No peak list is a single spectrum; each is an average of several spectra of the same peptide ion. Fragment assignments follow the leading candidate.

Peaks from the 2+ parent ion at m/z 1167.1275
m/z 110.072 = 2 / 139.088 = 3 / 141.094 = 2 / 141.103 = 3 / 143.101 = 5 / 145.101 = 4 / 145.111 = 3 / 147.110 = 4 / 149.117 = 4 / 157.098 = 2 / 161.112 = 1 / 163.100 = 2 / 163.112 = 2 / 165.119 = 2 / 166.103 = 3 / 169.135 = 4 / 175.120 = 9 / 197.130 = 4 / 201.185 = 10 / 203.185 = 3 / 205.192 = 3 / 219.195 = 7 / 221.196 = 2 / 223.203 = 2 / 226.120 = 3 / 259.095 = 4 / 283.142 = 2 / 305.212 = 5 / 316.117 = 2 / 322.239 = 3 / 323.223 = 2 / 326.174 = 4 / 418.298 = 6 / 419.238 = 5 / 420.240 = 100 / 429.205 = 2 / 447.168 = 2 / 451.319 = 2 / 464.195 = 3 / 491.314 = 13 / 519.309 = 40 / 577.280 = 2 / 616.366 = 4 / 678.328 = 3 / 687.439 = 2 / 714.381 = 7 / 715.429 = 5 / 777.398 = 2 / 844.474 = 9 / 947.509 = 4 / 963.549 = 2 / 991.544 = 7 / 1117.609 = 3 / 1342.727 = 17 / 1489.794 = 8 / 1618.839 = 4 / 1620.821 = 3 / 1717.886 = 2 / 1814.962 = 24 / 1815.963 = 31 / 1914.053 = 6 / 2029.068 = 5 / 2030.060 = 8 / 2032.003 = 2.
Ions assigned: {"175.120": "y1", "464.195": "y3", "577.280": "y4", "678.328": "y5", "777.398": "y6", "947.509": "y8", "1117.609": "y10", "1342.727": "y12", "1489.794": "y13", "1618.839": "y14", "1717.886": "y15", "1814.962": "y16", "1914.053": "y17", "420.240": "b1", "519.309": "b2", "616.366": "b3", "715.429": "b4", "844.474": "b5", "991.544": "b6", "447.168": "y3-NH3", "491.314": "a2", "687.439": "a4", "963.549": "a6", "169.135": "internal VP-CO", "197.130": "internal VP", "226.120": "internal PQ", "283.142": "internal PQG", "326.174": "internal PVE", "305.212": "cleaved tag", "1815.963": "y16 M+1"}
Leading candidate: [+304.2054]-DVPVEFPQGLGLVTIC[+57.0215]ER (near certain, 99%)
Formula: C97[13C]7H169N26[15N]O31S
Intensity explained: 73%
Backbone bonds with an ion: 13 of 17
Protein: Porphobilinogen deaminase (hemC, P06983)
Position in protein: 84-101
Residues whose order the peaks leave open: P7-Q8, G9-L10, G11-L12, C16-E17

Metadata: The sample was prepared from Escherichia coli. Fragmentation: HCD.